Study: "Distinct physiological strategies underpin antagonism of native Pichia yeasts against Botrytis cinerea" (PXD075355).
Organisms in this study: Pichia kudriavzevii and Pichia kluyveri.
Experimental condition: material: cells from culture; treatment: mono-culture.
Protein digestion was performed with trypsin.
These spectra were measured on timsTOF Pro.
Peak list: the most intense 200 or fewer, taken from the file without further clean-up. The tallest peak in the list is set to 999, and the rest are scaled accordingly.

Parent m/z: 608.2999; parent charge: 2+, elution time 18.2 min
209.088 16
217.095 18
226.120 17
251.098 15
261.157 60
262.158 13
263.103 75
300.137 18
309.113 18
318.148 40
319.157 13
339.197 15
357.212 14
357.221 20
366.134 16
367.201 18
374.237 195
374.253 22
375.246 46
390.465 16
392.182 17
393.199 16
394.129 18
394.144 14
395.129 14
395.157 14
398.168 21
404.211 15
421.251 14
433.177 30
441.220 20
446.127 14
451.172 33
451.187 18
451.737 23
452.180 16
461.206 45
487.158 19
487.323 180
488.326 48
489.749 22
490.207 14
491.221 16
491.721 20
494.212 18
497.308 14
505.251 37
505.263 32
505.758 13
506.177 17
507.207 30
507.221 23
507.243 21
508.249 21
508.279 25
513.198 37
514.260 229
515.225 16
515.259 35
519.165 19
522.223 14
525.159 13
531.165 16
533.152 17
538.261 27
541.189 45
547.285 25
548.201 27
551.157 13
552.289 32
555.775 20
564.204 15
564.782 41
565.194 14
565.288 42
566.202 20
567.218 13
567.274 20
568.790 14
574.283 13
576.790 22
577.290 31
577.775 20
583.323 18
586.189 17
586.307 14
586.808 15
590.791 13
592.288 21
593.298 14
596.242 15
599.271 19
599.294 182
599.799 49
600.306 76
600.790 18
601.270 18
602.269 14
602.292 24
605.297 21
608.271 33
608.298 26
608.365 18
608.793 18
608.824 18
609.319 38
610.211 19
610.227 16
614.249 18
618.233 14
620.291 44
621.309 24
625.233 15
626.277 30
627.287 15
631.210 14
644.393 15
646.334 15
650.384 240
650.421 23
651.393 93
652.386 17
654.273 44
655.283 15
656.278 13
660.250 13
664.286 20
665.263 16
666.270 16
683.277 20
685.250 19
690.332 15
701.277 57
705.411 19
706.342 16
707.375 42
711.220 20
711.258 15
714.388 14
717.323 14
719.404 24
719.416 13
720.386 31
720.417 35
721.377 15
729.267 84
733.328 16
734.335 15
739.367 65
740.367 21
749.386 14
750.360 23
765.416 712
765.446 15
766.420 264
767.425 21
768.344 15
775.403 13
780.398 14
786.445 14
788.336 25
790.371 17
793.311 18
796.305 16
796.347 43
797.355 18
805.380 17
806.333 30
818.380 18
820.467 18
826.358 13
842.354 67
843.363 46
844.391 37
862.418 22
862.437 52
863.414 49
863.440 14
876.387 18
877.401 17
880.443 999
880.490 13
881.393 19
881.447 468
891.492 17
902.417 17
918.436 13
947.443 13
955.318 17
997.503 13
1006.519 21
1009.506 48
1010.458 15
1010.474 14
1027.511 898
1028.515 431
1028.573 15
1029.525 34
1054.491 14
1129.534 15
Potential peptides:
1. STFDN(deam)YILNK [almost certain]
Modifications: deamidation on N5
Formula: C55H82N12O19
Precursor error: +2.7 ppm
Annotation: y2 261.157, y2 M+1 262.158, int FD 263.103, b3-H2O 318.148, y3-NH3 357.212, y3 374.237, int N(deam)YI 392.182, b4-H2O 433.177, b4 451.187, y4 487.323, y4 M+1 488.326, y8-H2O^2 505.251, int N(deam)YIL 505.263, int DN(deam)YI 507.207, y8^2 514.260, int FDN(deam)Y 541.189, b5-H2O 548.201, y9-H2O^2 555.775, y9^2 564.782, y9^2 M+1 565.288, b5 566.202, prec-H2O^2 599.294, prec-H2O^2 M+1 599.799, prec^2 608.298, y5 650.384, y5 M+1 651.393, a6 701.277, b6-H2O 711.258, b6 729.267, y6 765.416, y6 M+1 766.420, y6 M+2 767.425, b7 842.354, b7 M+1 843.363, y7-H2O 862.437, y7-NH3 863.414, y7-H2O M+1 863.440, y7 880.443, y7 M+1 881.447, y8-H2O 1009.506, y8-NH3 1010.474, y8 1027.511, y8 M+1 1028.515, y8 M+2 1029.525